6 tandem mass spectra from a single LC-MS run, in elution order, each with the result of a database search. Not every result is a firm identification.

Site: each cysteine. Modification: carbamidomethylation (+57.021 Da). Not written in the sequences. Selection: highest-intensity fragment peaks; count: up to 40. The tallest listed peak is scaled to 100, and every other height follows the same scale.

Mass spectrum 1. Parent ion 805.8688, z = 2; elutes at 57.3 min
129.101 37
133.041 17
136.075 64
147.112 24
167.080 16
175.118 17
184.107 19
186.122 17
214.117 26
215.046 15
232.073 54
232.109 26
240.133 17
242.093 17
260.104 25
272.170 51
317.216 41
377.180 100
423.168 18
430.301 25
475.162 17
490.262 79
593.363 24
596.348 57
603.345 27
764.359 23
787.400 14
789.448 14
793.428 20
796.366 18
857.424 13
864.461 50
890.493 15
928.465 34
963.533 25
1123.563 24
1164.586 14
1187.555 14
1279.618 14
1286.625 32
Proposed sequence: QMYCVANM[+15.9949]PGAVPR selected as M+1 99%
Formula: C67H108N20O20S3 | Calculated mass: 1608.7211 Da | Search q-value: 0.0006
Matched peaks: 175.118: y1, 272.170: y2, 596.348: y6, 857.424: y8, 928.465: y9, 1187.555: y11, 260.104: b2, 423.168: b3, 793.428: y8-CH4SO, 864.461: y9-CH4SO, 963.533: y10-CH4SO, 1123.563: y11-CH4SO, 1286.625: y12-CH4SO, 242.093: b2-H2O, 232.109: a2, 796.366: p-H2O++, 133.041: imm C(cam), 136.075: imm Y

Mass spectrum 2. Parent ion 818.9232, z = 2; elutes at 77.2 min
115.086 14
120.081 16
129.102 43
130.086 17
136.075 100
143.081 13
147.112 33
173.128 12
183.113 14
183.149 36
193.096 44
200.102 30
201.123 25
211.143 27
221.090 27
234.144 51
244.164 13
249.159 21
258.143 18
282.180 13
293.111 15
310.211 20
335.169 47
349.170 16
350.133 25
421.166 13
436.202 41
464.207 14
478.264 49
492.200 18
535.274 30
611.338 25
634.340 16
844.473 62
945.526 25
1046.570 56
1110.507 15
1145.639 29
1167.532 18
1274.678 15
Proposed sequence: AAGYEVTTPIVVSN[+0.9840]SK 99%
Formula: C72H117N17O26 | Calculated mass: 1635.8356 Da | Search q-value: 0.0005
Matched peaks: 147.112: y1, 234.144: y2, 349.170: y3, 436.202: y4, 535.274: y5, 634.340: y6, 844.473: y8, 945.526: y9, 1046.570: y10, 1145.639: y11, 1274.678: y12, 143.081: b2, 200.102: b3, 129.102: y1-H2O, 130.086: y1-NH3, 115.086: a2, 173.128: internal-VT-CO, 183.113: internal-VT-H2O, 183.149: internal-PI-CO, 193.096: internal-GY-CO, 201.123: internal-VT, 211.143: internal-PI, 221.090: internal-GY, 293.111: internal-YE, 310.211: internal-PIV, 350.133: internal-GYE, 611.338: internal-PIVVSN[+0.9840], 136.075: imm Y

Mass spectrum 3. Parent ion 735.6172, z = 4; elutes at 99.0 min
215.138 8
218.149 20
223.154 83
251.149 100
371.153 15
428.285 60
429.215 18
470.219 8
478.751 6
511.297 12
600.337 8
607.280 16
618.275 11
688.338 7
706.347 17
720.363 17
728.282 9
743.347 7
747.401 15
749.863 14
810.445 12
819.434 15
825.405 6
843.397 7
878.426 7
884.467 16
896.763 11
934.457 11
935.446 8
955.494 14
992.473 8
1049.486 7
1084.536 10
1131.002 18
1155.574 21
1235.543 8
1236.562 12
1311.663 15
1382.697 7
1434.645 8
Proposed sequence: HLPGTDVHVLN[+0.9840]DADAAGVAEAHFGDPLAK selected as M+1 85%
Formula: C129H196N36O43 | Calculated mass: 2937.4257 Da
Matched peaks: 218.149: y2, 428.285: y4, 600.337: y6, 747.401: y7, 884.467: y8, 955.494: y9, 1084.536: y10, 1155.574: y11, 1311.663: y13, 1382.697: y14, 896.763: y27+++, 934.457: y28+++, 251.149: b2, 720.363: b7, 429.215: b8++, 478.751: b9++, 743.347: b14++, 992.473: b20++, 223.154: a2, 371.153: internal-PGTD, 470.219: internal-PGTDV, 607.280: internal-PGTDVH

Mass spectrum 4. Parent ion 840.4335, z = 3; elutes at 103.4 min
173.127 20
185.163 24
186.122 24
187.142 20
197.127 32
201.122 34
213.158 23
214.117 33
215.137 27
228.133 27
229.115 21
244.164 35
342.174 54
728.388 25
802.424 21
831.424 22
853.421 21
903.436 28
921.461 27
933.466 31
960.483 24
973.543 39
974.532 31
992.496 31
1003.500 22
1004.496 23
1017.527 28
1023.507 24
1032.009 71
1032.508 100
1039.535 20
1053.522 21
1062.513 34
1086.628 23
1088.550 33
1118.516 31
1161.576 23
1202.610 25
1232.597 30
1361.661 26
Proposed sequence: VNQIGSLTETLEAVEMAHRAGYK selected as M+2 99%
Formula: C108H177N31O36S | Calculated mass: 2516.2693 Da | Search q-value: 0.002
Matched peaks: 802.424: y7, 933.466: y8, 1062.513: y9, 1161.576: y10, 1232.597: y11, 1361.661: y12, 903.436: y16++, 1003.500: y18++, 1032.009: y19++, 1088.550: y20++, 214.117: b2, 342.174: b3, 1023.507: y19-NH3++, 186.122: a2, 1032.508: y19++ iso1

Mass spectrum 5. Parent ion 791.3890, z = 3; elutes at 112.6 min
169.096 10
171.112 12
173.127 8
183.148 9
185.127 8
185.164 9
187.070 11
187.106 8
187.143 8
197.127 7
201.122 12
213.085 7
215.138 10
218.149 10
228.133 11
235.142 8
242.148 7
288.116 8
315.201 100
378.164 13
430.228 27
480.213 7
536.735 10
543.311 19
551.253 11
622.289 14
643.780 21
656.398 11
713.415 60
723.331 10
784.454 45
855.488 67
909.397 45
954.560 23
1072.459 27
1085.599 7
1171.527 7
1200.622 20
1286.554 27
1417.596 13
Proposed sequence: GHGLDAATGEYVDMVAAGIIDPAK selected as M+1 99%
Formula: C103H163N27O35S | Calculated mass: 2370.1526 Da | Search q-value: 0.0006
Matched peaks: 218.149: y2, 315.201: y3, 430.228: y4, 543.311: y5, 656.398: y6, 713.415: y7, 784.454: y8, 855.488: y9, 954.560: y10, 1085.599: y11, 1200.622: y12, 480.213: b5, 551.253: b6, 622.289: b7, 723.331: b8, 909.397: b10, 1072.459: b11, 536.735: b11++, 1171.527: b12, 1286.554: b13, 643.780: b13++, 1417.596: b14, 201.122: y2-NH3, 169.096: internal-PA, 171.112: internal-GL, 187.070: internal-DA, 213.085: internal-DP, 242.148: internal-VAA, 288.116: internal-TGE, 378.164: internal-YVD

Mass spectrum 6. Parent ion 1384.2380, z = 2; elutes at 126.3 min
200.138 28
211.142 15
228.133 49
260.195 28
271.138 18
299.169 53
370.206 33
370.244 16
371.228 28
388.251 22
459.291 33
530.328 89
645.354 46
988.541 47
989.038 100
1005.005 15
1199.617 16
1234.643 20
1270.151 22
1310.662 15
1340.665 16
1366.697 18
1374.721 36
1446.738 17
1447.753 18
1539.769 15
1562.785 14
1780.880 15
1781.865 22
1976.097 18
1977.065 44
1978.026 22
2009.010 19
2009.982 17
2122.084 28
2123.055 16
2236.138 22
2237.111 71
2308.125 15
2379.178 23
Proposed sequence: NLAAFGTDSYIRTQLEN[+0.9840]LIDAAQLK selected as M+1 45%; NLAAFGTDSYIRTQ[+0.9840]LENLIDAAQLK selected as M+1 45%
Matched peaks, taking the likeliest candidate: 260.195: y2, 388.251: y3, 459.291: y4, 530.328: y5, 645.354: y6, 1977.065: y17, 989.038: y17++, 1234.643: y22++, 1270.151: y23++, 228.133: b2, 299.169: b3, 370.206: b4, 1780.880: b16, 2009.010: b18, 1005.005: b18++, 2122.084: b19, 2237.111: b20, 2308.125: b21, 2379.178: b22, 1310.662: b24++, 370.244: y3-H2O, 371.228: y3-NH3, 200.138: a2, 1374.721: p-H2O++, 271.138: internal-AAQ

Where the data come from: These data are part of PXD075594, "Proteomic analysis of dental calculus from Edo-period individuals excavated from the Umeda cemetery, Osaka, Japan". Recorded for this sample: organism: Homo sapiens; material: dental calculus (archaeological). The enzyme used for digestion was trypsin. Instrument: Q Exactive Plus (fragmentation by HCD).